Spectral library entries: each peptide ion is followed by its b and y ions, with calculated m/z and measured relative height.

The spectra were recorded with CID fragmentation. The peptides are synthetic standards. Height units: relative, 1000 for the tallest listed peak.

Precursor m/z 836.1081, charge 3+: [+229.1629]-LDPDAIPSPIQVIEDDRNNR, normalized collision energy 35
1. (280.157, 70) [y4 2+]
2. (337.670, 60) [y5 2+]
3. (343.254, 40) [b1]
4. (395.184, 30) [y6 2+]
5. (403.205, 20) [y3]
6. (458.281, 420) [b2]
7. (459.705, 90) [y7 2+]
8. (559.306, 40) [y4]
9. (670.361, 170) [b4]
10. (674.333, 40) [y5]
11. (734.879, 50) [y12 2+]
12. (741.398, 100) [b5]
13. (789.360, 20) [y6]
14. (854.482, 130) [b6]
15. (883.463, 30) [y15 2+]
16. (918.982, 630) [y16 2+]
17. (976.495, 30) [y17 2+]
18. (1025.022, 1000) [y18 2+]
19. (1038.567, 30) [b8]
20. (1052.560, 10) [b17 2+]
21. (1082.535, 60) [y19 2+]
22. (1166.603, 60) [b19 2+]
23. (1376.762, 10) [b11]
24. (1832.984, 20) [b15]
25. (1948.011, 20) [b16]

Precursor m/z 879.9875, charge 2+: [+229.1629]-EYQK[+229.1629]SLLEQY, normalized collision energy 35
1. (359.213, 60) [b1]
2. (522.276, 40) [b2]
3. (547.816, 130) [b5 2+]
4. (604.358, 340) [b6 2+]
5. (650.335, 50) [b3]
6. (660.900, 350) [b7 2+]
7. (725.421, 1000) [b8 2+]
8. (789.451, 730) [b9 2+]
9. (1007.593, 60) [b4]
10. (1094.625, 30) [b5]
11. (1109.640, 60) [y7]
12. (1207.709, 60) [b6]
13. (1237.699, 40) [y8]
14. (1320.793, 80) [b7]
15. (1400.762, 70) [y9]
16. (1449.835, 70) [b8]

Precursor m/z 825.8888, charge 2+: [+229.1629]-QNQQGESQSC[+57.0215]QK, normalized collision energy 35
1. (275.171, 71) [y2]
2. (358.229, 143) [b1]
3. (472.272, 71) [b2]
4. (522.234, 322) [y4]
5. (600.330, 214) [b3]
6. (728.389, 500) [b4]
7. (737.325, 929) [y6]
8. (785.410, 107) [b5]
9. (914.453, 1000) [b6]
10. (923.389, 322) [y8]
11. (1001.485, 250) [b7]
12. (1129.544, 322) [b8]
13. (1179.506, 71) [y10]
14. (1216.576, 250) [b9]
15. (1293.549, 143) [y11]
16. (1376.606, 71) [b10]

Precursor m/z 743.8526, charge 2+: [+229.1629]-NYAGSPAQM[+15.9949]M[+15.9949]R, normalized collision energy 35
1. (322.154, 31) [y2]
2. (344.213, 338) [b1]
3. (469.190, 31) [y3]
4. (507.276, 631) [b2]
5. (578.314, 569) [b3]
6. (597.248, 46) [y4]
7. (635.335, 261) [b4]
8. (668.285, 62) [y5]
9. (722.367, 1000) [b5]
10. (765.338, 308) [y6]
11. (819.420, 31) [b6]
12. (852.370, 200) [y7]
13. (890.457, 215) [b7]
14. (909.392, 338) [y8]
15. (980.429, 354) [y9]
16. (1018.516, 277) [b8]
17. (1143.492, 185) [y10]
18. (1165.551, 123) [b9]
19. (1312.586, 77) [b10]

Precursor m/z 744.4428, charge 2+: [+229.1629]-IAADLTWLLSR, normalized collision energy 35
1. (262.151, 10) [y2]
2. (343.254, 150) [b1]
3. (414.291, 110) [b2]
4. (485.328, 90) [b3]
5. (488.319, 20) [y4]
6. (502.282, 20) [y8 2+]
7. (573.319, 20) [y10 2+]
8. (600.355, 1000) [b4]
9. (674.398, 50) [y5]
10. (713.440, 160) [b5]
11. (775.446, 80) [y6]
12. (814.487, 80) [b6]
13. (888.530, 790) [y7]
14. (1000.567, 60) [b7]
15. (1003.557, 160) [y8]
16. (1074.594, 80) [y9]
17. (1113.651, 70) [b8]
18. (1145.631, 250) [y10]
19. (1226.735, 30) [b9]
20. (1313.767, 50) [b10]